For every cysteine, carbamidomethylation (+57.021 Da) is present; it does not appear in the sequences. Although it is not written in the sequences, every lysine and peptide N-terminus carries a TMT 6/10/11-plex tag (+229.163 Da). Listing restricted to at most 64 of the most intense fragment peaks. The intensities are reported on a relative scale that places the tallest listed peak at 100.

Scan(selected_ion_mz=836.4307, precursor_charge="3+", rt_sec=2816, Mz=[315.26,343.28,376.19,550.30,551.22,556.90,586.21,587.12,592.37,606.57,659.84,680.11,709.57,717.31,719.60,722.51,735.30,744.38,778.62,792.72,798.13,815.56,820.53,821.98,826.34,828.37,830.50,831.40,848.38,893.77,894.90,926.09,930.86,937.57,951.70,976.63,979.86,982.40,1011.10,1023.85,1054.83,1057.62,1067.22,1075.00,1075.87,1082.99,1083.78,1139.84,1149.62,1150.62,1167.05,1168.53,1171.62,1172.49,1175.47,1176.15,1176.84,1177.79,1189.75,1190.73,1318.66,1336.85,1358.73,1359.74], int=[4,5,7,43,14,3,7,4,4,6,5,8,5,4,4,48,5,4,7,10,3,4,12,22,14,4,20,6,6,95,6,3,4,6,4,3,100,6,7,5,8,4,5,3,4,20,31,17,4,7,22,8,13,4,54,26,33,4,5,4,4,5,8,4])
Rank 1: IGSFTIQNVFPQSDGDSSK with a sodium ion in place of a proton (+21.982 Da); the site is not settled (0.90)
Protein: Heat shock 70 kDa protein 4L (HSPA4L, O95757)
Measured neutral mass: 2506.270 Da
Annotated peaks:
979.86: b16 2+
893.77: b14 2+
722.51: y5
550.30: y3
1082.99: y18 2+
551.22: y3 iso1
1171.62: y9
820.53: a6
1054.83: y17 2+
376.19: y1
1011.10: y16 2+
937.57: y15 2+
848.38: b6
1336.85: b10
343.28: b1
735.30: b5
709.57: y11 2+
1189.75: b9
1172.49: y9 iso1
1190.73: b9 iso1
1318.66: y10
315.26: a1
976.63: b7

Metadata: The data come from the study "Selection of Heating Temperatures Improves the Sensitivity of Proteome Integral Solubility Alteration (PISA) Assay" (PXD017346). Source organism: Homo sapiens. Conditions of this sample: material: cell line lysate. Digestion of the proteins employed trypsin. Acquisition: CID on Orbitrap Fusion. Low-resolution MS/MS; allow 0.5 m/z on fragment masses.